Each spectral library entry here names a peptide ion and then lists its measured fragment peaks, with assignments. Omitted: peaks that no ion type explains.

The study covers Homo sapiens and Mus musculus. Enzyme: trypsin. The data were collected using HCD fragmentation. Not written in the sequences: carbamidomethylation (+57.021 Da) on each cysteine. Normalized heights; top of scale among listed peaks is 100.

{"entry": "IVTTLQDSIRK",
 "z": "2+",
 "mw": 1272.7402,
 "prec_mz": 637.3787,
 "ms2": [[101.071, 5, "Q immonium"], [129.103, 36, "y1-H2O"], [130.087, 13, "y1-NH3"], [147.113, 22, "y1"], [185.092, 11, "internal TT-H2O"], [185.165, 100, "a2"], [187.144, 7, "internal TL-CO"], [197.128, 15, "internal TL-H2O"], [201.123, 4, "internal VT"], [203.103, 6, "internal TT"], [213.160, 45, "b2"], [215.139, 21, "internal TL"], [303.215, 4, "y2"], [397.248, 9, "b4-H2O"], [430.255, 5, "y7^2+"], [480.778, 7, "y8^2+"], [503.331, 21, "y4"], [531.302, 13, "y9^2+"], [746.416, 35, "y6"], [859.501, 22, "y7"], [960.547, 19, "y8"], [1061.594, 70, "y9"], [1160.663, 4, "y10"]]}
How sure: 99%